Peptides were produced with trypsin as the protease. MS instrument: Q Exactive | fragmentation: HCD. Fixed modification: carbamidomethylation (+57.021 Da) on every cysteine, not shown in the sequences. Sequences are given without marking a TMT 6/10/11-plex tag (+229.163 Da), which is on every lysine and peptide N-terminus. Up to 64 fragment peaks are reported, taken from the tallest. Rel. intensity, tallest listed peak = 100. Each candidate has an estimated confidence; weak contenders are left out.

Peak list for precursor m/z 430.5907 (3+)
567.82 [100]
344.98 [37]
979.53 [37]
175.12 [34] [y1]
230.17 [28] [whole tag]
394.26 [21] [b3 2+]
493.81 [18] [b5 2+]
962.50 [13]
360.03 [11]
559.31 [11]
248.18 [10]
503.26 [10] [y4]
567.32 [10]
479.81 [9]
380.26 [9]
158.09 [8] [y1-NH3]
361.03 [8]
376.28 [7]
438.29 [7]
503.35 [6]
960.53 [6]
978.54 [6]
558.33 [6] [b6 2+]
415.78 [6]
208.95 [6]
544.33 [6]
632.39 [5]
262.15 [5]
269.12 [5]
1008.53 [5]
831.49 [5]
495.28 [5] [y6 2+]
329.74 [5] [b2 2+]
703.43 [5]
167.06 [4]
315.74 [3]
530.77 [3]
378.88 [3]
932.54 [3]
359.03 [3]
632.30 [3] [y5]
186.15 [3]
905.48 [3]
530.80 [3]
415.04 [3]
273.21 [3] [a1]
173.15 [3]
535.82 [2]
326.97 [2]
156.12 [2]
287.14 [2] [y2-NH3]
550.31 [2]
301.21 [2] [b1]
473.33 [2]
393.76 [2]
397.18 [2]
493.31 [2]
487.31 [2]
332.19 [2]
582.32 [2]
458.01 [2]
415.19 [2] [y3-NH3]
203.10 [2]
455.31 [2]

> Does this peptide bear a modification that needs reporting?
Negative.

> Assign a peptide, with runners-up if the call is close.
#1 AKEAQER - high, 95%

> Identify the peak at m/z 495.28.
m/z 495.28 is assigned as y6 2+, that is, the last 6 residues (KEAQER), charge 2+.

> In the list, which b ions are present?
b1, b2, b3, b5 and b6.

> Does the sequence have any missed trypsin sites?
The sequence shows 1: after K2.

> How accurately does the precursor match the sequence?
Theoretical m/z = 430.5908, thus error = -0.2 ppm.